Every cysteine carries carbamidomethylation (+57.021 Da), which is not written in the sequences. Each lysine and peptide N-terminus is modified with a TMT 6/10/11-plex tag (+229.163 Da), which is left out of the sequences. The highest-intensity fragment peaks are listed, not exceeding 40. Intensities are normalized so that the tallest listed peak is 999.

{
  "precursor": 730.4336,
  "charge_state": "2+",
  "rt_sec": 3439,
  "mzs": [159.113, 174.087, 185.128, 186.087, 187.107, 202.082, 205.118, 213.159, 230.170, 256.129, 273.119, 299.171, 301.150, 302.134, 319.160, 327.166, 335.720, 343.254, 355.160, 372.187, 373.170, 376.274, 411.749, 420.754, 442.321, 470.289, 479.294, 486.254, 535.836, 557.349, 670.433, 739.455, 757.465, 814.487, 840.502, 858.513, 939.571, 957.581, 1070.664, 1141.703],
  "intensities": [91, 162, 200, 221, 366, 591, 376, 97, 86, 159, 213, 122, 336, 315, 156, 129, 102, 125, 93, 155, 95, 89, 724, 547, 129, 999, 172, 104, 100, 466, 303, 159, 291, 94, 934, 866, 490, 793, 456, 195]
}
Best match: IVDLSTVLANSV 0.99
Formula: C62[13C]4H115N14[15N]O21
Monoisotopic mass: 1458.8496 Da
Precursor mass error: +2.1 ppm
Intensity explained: 73%
Bonds covered: 10 of 11
Precursor neutral mass: 1458.853 Da
Cleavage: one end was not made by the enzyme
Interpreted peaks:
840.502	b6-18
858.513	b6
957.581	b7
202.082	int(NS)
939.571	b7-18
557.349	b3
1070.664	b8
205.118	y2
187.107	y2-18
301.150	y3-18
302.134	y3-17
670.433	b4
757.465	b5
186.087	int(AN)
273.119	int(ANS)
185.128	int(LA)
1141.703	b9
174.087	int(NS-28)
739.455	b5-18
319.160	y3
372.187	y4-18
442.321	b2
343.254	b1
299.171	int(LAN)
486.254	y5-17
213.159	int(VL)
373.170	y4-17
230.170	whole tag

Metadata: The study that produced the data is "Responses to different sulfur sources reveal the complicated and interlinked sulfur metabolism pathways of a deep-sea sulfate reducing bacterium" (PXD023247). Sample origin: Oceanidesulfovibrio marinus. Sample details: run type: fraction series; strain: CS1; material: cells. The digesting enzyme was trypsin. For these measurements the instrument was Q Exactive Plus and fragmentation was done by HCD.